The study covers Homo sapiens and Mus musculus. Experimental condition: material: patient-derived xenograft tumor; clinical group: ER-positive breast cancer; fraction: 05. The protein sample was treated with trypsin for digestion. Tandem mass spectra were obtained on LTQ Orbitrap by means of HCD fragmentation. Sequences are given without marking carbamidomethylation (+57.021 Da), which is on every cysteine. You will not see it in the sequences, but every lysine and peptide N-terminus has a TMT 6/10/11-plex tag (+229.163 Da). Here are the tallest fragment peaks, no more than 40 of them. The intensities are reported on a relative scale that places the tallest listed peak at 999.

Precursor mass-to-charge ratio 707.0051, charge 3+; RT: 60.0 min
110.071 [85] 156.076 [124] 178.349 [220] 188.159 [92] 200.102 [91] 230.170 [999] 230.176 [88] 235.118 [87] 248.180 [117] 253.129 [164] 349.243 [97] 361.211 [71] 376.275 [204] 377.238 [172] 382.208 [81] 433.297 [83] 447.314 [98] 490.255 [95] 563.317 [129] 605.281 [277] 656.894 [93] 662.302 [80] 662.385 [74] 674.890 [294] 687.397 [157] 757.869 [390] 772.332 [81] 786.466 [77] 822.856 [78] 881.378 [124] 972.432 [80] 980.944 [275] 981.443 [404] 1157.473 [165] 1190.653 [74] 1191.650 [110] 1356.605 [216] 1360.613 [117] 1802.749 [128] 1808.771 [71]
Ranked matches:
1) MEDGVGCLETAEEAK with a sodium ion in place of a proton (+21.982 Da); the site is not settled, tentative, 40%
Peaks accounted for: 376.275: y(1), 447.314: y(2), 757.869: y(12)²⁺, 361.211: b(1), 490.255: b(2), 605.281: b(3), 662.302: b(4), 230.170: tag ion